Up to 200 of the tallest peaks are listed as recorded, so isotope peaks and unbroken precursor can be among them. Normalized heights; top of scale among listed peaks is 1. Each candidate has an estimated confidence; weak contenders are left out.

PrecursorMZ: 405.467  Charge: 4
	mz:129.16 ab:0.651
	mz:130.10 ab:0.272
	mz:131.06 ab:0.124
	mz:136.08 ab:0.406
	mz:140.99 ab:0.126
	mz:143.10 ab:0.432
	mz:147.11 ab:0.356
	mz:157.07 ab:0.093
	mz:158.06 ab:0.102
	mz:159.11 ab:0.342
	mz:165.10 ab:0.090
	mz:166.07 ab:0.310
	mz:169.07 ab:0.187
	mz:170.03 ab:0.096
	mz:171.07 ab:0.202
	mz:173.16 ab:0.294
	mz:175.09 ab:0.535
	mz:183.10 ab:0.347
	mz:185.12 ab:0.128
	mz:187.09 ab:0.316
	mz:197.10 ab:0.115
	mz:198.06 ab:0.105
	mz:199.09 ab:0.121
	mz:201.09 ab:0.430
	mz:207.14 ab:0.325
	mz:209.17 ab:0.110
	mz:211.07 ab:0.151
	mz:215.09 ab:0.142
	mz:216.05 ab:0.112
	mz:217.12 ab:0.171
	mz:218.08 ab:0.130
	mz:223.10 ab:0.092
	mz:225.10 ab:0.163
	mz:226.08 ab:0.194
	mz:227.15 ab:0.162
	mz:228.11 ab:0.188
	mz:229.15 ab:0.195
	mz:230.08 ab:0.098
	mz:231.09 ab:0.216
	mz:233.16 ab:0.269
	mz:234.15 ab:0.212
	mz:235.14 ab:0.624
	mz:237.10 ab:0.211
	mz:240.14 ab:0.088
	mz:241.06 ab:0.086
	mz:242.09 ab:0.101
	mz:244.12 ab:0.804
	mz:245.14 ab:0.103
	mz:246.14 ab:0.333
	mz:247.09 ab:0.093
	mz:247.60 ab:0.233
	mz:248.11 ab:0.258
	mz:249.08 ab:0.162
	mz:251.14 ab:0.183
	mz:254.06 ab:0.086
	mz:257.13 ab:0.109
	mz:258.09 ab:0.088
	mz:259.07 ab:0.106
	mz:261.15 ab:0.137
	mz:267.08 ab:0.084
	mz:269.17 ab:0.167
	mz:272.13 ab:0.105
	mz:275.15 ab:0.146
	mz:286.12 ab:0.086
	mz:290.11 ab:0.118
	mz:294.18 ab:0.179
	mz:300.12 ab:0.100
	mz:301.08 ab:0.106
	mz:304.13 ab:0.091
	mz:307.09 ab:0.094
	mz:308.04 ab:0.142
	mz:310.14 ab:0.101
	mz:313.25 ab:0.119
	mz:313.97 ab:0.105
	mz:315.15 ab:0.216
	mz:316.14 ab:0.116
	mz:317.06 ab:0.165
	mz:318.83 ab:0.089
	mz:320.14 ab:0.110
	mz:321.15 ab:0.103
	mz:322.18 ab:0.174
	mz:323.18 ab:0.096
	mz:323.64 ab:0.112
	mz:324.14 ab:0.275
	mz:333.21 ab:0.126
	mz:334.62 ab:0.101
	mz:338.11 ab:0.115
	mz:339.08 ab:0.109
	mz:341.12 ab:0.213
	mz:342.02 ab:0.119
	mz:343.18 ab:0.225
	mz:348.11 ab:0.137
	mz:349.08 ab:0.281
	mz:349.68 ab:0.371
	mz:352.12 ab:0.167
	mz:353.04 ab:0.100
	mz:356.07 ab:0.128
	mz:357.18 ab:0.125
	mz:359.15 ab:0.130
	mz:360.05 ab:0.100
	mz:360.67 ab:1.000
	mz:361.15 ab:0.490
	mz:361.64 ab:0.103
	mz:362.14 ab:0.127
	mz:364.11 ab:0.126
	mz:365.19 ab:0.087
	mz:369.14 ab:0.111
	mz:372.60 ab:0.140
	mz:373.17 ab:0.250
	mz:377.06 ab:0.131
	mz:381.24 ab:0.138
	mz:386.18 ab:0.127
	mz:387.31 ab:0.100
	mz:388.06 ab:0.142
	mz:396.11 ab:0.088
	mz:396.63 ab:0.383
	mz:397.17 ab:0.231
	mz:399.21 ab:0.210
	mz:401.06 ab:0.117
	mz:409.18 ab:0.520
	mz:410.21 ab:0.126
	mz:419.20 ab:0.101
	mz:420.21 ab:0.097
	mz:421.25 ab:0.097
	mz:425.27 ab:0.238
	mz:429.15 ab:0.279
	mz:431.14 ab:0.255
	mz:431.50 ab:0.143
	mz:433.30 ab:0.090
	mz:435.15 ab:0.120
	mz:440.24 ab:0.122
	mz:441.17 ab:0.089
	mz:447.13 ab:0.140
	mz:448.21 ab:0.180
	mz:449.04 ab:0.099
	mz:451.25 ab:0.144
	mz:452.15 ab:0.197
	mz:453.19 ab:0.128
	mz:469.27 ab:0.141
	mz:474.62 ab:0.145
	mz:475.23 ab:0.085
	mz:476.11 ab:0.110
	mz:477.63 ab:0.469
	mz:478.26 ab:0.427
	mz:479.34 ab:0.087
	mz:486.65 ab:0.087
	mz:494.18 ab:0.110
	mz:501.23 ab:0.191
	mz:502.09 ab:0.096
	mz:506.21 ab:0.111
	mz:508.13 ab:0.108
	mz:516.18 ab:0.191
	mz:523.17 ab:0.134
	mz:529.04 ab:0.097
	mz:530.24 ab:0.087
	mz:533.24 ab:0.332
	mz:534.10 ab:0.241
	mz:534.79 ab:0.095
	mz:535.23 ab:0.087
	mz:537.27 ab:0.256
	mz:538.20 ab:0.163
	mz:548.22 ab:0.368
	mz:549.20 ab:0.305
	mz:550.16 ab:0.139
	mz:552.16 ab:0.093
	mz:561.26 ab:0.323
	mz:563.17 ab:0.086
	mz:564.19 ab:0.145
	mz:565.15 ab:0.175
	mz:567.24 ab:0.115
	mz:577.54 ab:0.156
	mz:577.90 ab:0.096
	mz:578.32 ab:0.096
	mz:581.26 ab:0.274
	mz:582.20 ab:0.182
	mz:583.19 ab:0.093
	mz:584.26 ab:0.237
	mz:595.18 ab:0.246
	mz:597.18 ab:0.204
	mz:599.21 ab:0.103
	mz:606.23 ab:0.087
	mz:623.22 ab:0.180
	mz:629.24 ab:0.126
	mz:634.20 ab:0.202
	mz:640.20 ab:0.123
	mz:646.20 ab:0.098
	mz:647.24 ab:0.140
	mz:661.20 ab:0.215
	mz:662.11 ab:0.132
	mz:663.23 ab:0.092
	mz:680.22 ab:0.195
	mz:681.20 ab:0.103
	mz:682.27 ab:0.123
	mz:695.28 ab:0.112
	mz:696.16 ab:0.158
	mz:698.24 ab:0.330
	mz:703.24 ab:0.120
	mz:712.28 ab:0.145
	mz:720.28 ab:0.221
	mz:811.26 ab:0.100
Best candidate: EVVHSIPHPEYRR, probability 0.99
Modified residues: none
Explained intensity: 6%
Cleavages seen: 4 of 12
Protein's organism: Homo sapiens
Residues the ladder does not order: E1-V2, V3-I6, P7-H8, P9-R12
Interpreted peaks:
mz,ion
136.08,Y immonium
175.09,y1
201.09,a2
229.15,b2
477.63,y7^2
720.28,y5

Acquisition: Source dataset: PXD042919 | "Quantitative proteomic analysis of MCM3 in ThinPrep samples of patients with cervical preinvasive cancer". Sample: Homo sapiens. The sample: material: cervical cytology cells (ThinPrep liquid-based sample); method: Orbitrap Fusion Lumos, DDA. Enzymatic digestion was performed using trypsin. Expect fragment mass errors of up to 0.5 m/z.